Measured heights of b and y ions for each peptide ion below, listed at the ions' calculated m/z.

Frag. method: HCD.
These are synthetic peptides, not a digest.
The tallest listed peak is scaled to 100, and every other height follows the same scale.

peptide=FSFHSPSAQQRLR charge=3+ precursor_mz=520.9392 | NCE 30
175.12 8 y1
235.11 8 b2
288.20 1 y2
478.28 41 y8 2+
519.24 3 b4
521.79 100 y9 2+
590.32 45 y10 2+
606.27 3 b5
663.85 20 y11 2+
707.37 13 y12 2+
955.54 1 y8

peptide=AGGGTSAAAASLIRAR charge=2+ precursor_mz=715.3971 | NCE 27
129.07 15 b2
175.12 100 y1
246.16 16 y2
344.16 11 b5
464.79 17 y9 2+
502.23 15 b7
543.82 17 y11 2+
573.26 17 b8
622.86 13 y13 2+
628.34 12 b15 2+
644.30 28 b9
651.37 34 y14 2+
679.88 16 y15 2+
786.49 23 y7
857.53 39 y8
928.57 37 y9
999.61 20 y10
1086.64 20 y11
1184.64 15 b14
1255.68 49 b15

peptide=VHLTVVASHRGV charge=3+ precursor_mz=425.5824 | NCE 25
175.11 1 y2
234.64 10 y4 2+
237.13 64 b2
275.67 1 b5 2+
278.15 22 y5 2+
313.67 30 y6 2+
325.21 3 b6 2+
331.21 7 y3
350.22 16 b3
360.72 2 b7 2+
363.21 19 y7 2+
404.24 1 b8 2+
412.74 15 y8 2+
451.27 17 b4
463.26 25 y9 2+
468.27 25 y4
472.77 1 b9 2+
519.81 100 y10 2+
550.33 46 b5
555.30 62 y5
579.33 3 b11 2+
588.34 22 y11 2+
626.34 79 y6
649.40 20 b6
720.44 5 b7
725.41 20 y7
807.47 1 b8
824.47 6 y8
925.52 4 y9

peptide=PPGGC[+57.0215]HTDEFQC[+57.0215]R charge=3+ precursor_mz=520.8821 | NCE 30
175.12 3 y1
195.11 1 b2
303.63 7 b6 2+
335.15 5 y2
354.15 6 b7 2+
411.66 9 b8 2+
463.21 10 y3
469.19 3 b5
476.18 6 b9 2+
478.20 2 y7 2+
546.73 4 y8 2+
549.72 1 b10 2+
606.25 8 b6
610.28 15 y4
613.75 1 b11 2+
626.75 2 y9 2+
655.26 5 y10 2+
683.77 23 y11 2+
732.29 100 y12 2+
739.32 17 y5
822.32 1 b8
854.35 24 y6
951.36 1 b9
955.39 14 y7
1092.45 4 y8
1366.53 1 y11

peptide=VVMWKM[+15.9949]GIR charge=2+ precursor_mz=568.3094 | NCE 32
175.12 13 y1
199.14 89 b2
288.20 2 y2
310.68 5 y5 2+
330.18 17 b3
345.22 13 y3
403.72 29 y6 2+
469.24 100 y7 2+
492.26 26 y4
516.26 4 b4
518.78 45 y8 2+
620.35 50 y5
806.43 63 y6
937.47 97 y7
961.50 2 b8
1036.54 5 y8

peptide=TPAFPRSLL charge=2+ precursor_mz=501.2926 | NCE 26
132.10 4 y1
199.11 24 b2
245.19 1 y2
270.14 23 b3
293.19 3 y5 2+
402.24 1 y7 2+
417.21 17 b4
435.75 8 b8 2+
450.77 100 y8 2+
488.32 2 y4
585.37 82 y5
732.44 40 y6
803.48 64 y7
870.48 5 b8
900.53 8 y8

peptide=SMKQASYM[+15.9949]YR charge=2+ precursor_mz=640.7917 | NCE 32
175.12 24 y1
219.08 8 b2
338.18 7 y2
347.17 16 b3
475.23 33 b4
531.76 73 y8 2+
546.27 9 b5
597.28 6 y9 2+
633.30 8 b6
648.28 8 y4
735.31 40 y5
806.35 100 y6
934.41 95 y7
1062.50 18 y8

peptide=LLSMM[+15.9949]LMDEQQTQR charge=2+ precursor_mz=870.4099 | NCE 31
175.12 15 y1
227.18 28 b2
303.18 13 y2
314.21 34 b3
404.23 27 y3
445.25 2 b4
532.28 22 y4
574.77 2 y9 2+
592.28 13 b5
648.29 8 y10 2+
660.34 26 y5
705.37 5 b6
713.81 5 y11 2+
789.38 41 y6
904.41 85 y7
951.43 2 b8
1035.45 100 y8
1148.54 76 y9
1295.57 30 y10
1426.61 6 y11
1513.64 17 y12

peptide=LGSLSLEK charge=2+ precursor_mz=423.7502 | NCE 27
147.11 9 y1
171.11 26 b2
258.14 15 b3
276.16 10 y2
295.18 1 y5 2+
338.70 1 y6 2+
371.23 1 b4
389.24 7 y3
458.26 2 b5
476.27 30 y4
589.36 11 y5
676.39 44 y6
700.39 1 b7
733.41 100 y7